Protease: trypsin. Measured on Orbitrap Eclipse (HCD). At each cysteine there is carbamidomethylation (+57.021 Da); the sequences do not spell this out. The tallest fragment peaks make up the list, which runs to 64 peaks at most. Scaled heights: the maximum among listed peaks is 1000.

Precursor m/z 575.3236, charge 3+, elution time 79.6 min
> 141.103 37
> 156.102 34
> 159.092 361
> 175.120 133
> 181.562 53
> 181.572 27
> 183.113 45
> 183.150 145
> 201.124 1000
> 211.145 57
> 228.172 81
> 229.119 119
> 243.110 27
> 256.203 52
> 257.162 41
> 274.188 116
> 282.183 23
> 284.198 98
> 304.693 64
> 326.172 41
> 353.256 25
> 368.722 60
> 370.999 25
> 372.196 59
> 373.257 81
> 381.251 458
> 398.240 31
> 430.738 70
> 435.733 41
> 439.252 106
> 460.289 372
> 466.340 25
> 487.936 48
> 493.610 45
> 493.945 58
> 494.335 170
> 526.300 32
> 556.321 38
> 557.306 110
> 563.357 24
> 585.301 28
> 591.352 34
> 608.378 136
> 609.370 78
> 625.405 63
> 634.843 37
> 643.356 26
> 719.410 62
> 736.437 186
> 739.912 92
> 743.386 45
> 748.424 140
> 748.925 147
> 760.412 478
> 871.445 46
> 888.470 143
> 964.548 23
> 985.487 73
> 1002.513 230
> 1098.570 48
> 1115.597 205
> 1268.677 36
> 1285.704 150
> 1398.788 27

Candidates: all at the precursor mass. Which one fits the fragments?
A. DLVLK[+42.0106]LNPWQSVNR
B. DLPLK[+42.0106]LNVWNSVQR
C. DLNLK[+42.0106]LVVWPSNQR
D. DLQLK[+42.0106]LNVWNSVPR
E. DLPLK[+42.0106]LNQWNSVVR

Answer: E

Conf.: near certain, 99%
What each peak is:
ion	m/z
W immonium	159.09
y1	175.12
internal LP-CO	183.15
a2	201.12
internal LP	211.15
b2	229.12
internal NQ	243.11
internal LK[+42.0106]-CO	256.20
y2-NH3	257.16
y2	274.19
internal LK[+42.0106]	284.20
b3	326.17
y6-NH3++	372.20
y3	373.26
internal PLK[+42.0106]	381.25
internal K[+42.0106]LN	398.24
y7-H2O++	435.73
b4	439.25
y4	460.29
internal LPLK[+42.0106]	494.34
internal K[+42.0106]LNQ	526.30
y5-H2O	556.32
y5-NH3	557.31
b5-H2O	591.35
internal PLK[+42.0106]LN	608.38
y10-NH3++	634.84
y10++	643.36
internal PLK[+42.0106]LNQ	736.44
y12-NH3++	739.91
y6-NH3	743.39
y12++	748.42
y12++ 13C	748.93
y6	760.41
y7-NH3	871.45
y7	888.47
b8	964.55
y8-NH3	985.49
y8	1002.51
y9-NH3	1098.57
y9	1115.60
y10-NH3	1268.68
y10	1285.70
y11	1398.79